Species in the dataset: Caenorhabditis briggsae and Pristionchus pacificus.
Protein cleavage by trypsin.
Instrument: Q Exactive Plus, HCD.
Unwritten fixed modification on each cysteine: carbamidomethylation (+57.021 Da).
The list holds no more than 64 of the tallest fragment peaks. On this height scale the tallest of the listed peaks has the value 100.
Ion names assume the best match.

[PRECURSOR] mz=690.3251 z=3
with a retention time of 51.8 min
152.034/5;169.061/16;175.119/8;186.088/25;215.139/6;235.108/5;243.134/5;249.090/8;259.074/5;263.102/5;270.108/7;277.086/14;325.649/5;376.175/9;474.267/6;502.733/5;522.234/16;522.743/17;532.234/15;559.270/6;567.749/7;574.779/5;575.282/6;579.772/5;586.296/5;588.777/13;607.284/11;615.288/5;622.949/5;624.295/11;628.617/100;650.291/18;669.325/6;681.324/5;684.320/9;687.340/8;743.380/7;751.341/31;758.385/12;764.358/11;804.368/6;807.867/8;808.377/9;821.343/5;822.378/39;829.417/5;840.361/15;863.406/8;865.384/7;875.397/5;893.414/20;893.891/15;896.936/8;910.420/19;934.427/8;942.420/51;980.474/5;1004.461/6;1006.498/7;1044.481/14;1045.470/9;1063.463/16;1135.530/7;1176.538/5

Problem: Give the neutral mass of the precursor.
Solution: 2067.953 Da, the result of (m/z minus 1.00728) times 3.

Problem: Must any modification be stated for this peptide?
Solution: Yes: oxidation on M1 and oxidation on M16.

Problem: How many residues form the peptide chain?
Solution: 18 residues long.

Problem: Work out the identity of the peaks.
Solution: {"175.119": "y1", "522.234": "y4", "650.291": "y5", "325.649": "y5++", "751.341": "y6", "376.175": "y6++", "822.378": "y7", "893.414": "y8", "1006.498": "y9", "1135.530": "y10", "896.936": "y16++", "277.086": "b2", "821.343": "b7", "934.427": "b8", "1063.463": "b9", "532.234": "b9++", "1176.538": "b10", "588.777": "b10++", "624.295": "b11++", "586.296": "y5-CH4SO", "687.340": "y6-CH4SO", "804.368": "y7-H2O", "829.417": "y8-CH4SO", "875.397": "y8-H2O", "559.270": "y10-H2O++", "259.074": "b2-H2O", "579.772": "b10-H2O++", "615.288": "b11-H2O++", "249.090": "a2", "684.320": "parent-H2O+++", "215.139": "int. IE-CO", "243.134": "int. IE"}

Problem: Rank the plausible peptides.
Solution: M[+15.9949]ETEEKGIELAATQEM[+15.9949]AR
Posterior probability: 99%
Other candidates: none found

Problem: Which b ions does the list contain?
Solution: b2, b7, b8, b9, b10 and b11.

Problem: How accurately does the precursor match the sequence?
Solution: Using the theoretical m/z of 690.3224, one obtains an error of +4.0 ppm.